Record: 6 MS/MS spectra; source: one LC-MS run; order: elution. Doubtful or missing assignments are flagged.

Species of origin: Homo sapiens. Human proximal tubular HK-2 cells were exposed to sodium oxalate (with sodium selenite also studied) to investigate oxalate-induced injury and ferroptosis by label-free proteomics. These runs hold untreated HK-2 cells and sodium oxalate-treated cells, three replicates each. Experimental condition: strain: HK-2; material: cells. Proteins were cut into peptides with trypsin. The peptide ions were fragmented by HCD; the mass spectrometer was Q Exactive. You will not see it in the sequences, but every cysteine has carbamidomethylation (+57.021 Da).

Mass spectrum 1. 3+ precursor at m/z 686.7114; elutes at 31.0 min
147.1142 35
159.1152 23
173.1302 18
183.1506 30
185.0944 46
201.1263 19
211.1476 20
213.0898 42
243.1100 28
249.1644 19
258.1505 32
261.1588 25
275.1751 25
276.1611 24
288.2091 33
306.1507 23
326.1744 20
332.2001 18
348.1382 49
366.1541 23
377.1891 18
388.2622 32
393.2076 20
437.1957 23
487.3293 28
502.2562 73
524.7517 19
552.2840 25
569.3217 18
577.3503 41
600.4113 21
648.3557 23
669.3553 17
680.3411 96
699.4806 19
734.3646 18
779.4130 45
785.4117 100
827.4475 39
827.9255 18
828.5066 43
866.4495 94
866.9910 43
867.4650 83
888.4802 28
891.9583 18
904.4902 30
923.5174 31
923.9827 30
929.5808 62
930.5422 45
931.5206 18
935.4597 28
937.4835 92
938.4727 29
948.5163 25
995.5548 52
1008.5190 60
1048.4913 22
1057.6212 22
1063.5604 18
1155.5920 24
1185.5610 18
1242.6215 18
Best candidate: DPLSANHSLKPLPSVPEEK 0.99
Mods: none; Molecular formula: C91H148N24O30; Taxon: Homo sapiens
Fragment assignments: {"147.1142": "y1", "185.0944": "a2", "213.0898": "b2", "258.1505": "y2-H2O", "276.1611": "y2", "326.1744": "b3", "393.2076": "y7²⁺", "502.2562": "y4", "779.4130": "y14-NH3²⁺", "785.4117": "y7", "827.4475": "b16²⁺", "923.5174": "y17²⁺", "935.4597": "b9", "995.5548": "y9", "1063.5604": "b10"}

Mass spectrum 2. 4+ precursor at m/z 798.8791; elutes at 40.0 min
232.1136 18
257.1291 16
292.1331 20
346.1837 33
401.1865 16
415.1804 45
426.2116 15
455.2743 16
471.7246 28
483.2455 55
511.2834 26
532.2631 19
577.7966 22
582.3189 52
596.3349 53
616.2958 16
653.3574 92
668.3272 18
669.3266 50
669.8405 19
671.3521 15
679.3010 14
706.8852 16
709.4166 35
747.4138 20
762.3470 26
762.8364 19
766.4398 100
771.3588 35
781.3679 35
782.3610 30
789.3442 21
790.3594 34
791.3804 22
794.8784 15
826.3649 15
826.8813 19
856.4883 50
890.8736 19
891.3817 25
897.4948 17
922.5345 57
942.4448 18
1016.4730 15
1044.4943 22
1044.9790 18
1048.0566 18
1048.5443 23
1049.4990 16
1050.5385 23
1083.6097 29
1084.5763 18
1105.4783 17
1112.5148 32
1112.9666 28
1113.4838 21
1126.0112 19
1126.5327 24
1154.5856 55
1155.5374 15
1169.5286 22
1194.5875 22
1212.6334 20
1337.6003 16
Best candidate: (pyro)-QM(ox)YQQQPEEYKDWSSGSAQGVIAAAQHR 0.60
Fragment assignments: {"511.2834": "y4", "582.3189": "y5", "653.3574": "y6", "766.4398": "y7", "922.5345": "y9"}

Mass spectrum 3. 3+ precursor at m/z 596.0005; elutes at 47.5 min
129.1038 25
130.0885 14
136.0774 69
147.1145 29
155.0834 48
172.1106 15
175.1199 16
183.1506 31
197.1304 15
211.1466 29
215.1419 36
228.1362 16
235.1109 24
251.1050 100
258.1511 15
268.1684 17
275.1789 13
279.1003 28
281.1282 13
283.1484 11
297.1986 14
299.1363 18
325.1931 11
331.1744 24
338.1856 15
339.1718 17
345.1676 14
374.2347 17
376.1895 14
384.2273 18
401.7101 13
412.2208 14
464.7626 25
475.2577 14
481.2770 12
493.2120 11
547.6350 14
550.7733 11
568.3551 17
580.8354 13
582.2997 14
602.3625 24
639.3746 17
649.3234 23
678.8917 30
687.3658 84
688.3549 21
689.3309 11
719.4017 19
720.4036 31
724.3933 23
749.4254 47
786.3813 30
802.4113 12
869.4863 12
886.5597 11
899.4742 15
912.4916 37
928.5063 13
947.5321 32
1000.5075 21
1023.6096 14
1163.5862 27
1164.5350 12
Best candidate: SDLNPVHHDVAVLLTR 0.90
Mods: none; Molecular formula: C78H128N24O24; Taxon: Homo sapiens
Fragment assignments: {"175.1199": "y1", "258.1511": "y2-H2O", "580.8354": "y10²⁺", "678.8917": "y12²⁺", "1023.6096": "y9"}

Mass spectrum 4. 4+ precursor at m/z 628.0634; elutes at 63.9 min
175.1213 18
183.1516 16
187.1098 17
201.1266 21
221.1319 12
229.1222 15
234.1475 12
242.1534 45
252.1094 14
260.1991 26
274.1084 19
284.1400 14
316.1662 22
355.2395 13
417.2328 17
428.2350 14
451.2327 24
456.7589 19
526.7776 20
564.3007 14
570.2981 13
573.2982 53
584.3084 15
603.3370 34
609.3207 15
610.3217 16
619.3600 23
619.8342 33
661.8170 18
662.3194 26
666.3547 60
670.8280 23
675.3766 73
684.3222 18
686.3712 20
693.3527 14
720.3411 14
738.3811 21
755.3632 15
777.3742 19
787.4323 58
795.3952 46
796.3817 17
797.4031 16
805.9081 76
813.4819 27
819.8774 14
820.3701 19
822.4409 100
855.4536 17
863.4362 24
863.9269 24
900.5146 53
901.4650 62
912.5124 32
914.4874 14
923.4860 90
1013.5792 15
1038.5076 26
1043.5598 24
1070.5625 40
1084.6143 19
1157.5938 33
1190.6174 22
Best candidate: NHHVHLYPWSSLDGAEGSFDIK 0.90
Mods: none; Molecular formula: C114H161N31O34; Taxon: Homo sapiens
Fragment assignments: {"252.1094": "b2", "260.1991": "y2", "451.2327": "b7²⁺", "609.3207": "y5", "666.3547": "y6", "670.8280": "b11-H2O²⁺", "738.3811": "b6", "777.3742": "y7-H2O", "795.3952": "y7", "796.3817": "y15-NH3²⁺", "901.4650": "b7"}

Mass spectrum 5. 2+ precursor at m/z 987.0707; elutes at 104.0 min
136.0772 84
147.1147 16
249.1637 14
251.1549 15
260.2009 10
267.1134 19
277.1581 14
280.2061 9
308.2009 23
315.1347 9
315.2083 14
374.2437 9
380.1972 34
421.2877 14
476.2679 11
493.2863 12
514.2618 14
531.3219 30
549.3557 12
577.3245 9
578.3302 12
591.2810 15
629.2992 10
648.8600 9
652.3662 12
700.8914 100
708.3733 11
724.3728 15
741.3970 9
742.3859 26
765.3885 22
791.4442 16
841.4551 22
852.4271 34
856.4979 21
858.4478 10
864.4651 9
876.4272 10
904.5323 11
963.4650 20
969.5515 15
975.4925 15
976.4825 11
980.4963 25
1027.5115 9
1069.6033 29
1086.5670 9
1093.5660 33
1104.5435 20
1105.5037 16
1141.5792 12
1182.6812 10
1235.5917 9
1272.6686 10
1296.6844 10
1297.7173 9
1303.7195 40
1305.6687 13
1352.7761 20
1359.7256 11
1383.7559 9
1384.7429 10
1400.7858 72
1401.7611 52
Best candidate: EHLLQGLLPDVQVPTSVK 0.90; HELLQGLLPDVQVPTSVK 0.10
The order of two neighbouring residues is in doubt.
Mods: none; Molecular formula: C89H149N23O27; Taxon: Homo sapiens
Fragment assignments, assuming the first: {"147.1147": "y1", "267.1134": "b2", "315.2083": "y3-H2O", "380.1972": "b3", "493.2863": "b4", "531.3219": "y5", "791.4442": "b7", "864.4651": "b16²⁺", "904.5323": "b8", "1069.6033": "y10", "1182.6812": "y11", "1352.7761": "y13"}

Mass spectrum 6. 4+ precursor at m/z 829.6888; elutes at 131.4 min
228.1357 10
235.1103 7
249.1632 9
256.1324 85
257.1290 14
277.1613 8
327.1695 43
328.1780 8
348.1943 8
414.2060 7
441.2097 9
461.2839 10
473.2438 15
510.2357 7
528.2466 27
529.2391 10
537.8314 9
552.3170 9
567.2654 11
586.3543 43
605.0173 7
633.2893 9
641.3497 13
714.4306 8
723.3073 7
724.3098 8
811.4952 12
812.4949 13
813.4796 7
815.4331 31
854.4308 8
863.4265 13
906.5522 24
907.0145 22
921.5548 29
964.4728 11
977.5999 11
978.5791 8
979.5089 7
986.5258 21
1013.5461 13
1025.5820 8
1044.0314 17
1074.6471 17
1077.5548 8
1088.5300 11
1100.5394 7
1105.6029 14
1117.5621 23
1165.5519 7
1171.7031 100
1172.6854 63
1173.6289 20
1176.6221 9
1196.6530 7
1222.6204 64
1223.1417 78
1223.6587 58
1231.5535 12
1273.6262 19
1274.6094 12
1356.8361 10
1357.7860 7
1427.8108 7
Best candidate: (ac)-AAAANSGSSLPLFDCPTWAGKPPPGLHLDVVK 0.90
Mods: acetylation on the N-terminus; Molecular formula: C150H231N39O44S; Taxon: Homo sapiens
Fragment assignments: {"228.1357": "a3", "256.1324": "b3", "327.1695": "b4", "441.2097": "b5", "473.2438": "int. PLFD", "510.2357": "b6-H2O", "528.2466": "b6", "537.8314": "y10²⁺", "567.2654": "b7-H2O", "586.3543": "y11²⁺", "714.4306": "y14²⁺", "815.4331": "y22³⁺", "977.5999": "y9", "986.5258": "y18²⁺", "1044.0314": "y19²⁺", "1074.6471": "y10", "1117.5621": "y20²⁺", "1171.7031": "y11", "1222.6204": "y22²⁺", "1427.8108": "y14"}